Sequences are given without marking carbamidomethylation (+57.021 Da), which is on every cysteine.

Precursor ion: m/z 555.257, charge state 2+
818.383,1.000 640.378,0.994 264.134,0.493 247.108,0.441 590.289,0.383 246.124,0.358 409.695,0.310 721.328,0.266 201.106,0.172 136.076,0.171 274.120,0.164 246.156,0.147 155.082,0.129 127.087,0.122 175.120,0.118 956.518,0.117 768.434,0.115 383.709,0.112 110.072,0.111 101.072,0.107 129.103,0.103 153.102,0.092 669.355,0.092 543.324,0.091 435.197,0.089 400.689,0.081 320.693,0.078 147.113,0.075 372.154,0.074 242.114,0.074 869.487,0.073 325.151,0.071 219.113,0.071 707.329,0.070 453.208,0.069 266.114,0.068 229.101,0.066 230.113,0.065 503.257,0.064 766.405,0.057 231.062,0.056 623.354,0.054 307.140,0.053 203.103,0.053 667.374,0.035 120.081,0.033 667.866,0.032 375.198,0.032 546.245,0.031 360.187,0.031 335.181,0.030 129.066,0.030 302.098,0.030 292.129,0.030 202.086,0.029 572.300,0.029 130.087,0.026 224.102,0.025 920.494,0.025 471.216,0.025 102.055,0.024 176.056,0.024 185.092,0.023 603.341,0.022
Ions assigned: 101.072: a1, 102.055: E immonium, 136.076: Y immonium, 175.120: y1, 201.106: PM-28 internal, 229.101: PM internal, 246.156: y2, 264.134: a2, 274.120: b2-18, 292.129: b2, 372.154: b3-17, 375.198: y3, 400.689: y7-18^2, 409.695: y7^2, 503.257: y4, 546.245: precursor-18^2, 590.289: y5, 721.328: y6, 818.383: y7
ID: QYPMSQEAR [99%]
Molecular formula: C46H72N14O16S
Share of listed intensity explained: 46%
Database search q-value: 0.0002
Precursor neutral mass: 1108.499 Da

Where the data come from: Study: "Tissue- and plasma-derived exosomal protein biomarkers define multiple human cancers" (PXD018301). Species in the dataset: Homo sapiens and Mus musculus. The proteins had been digested by trypsin. Fragmentation used: HCD.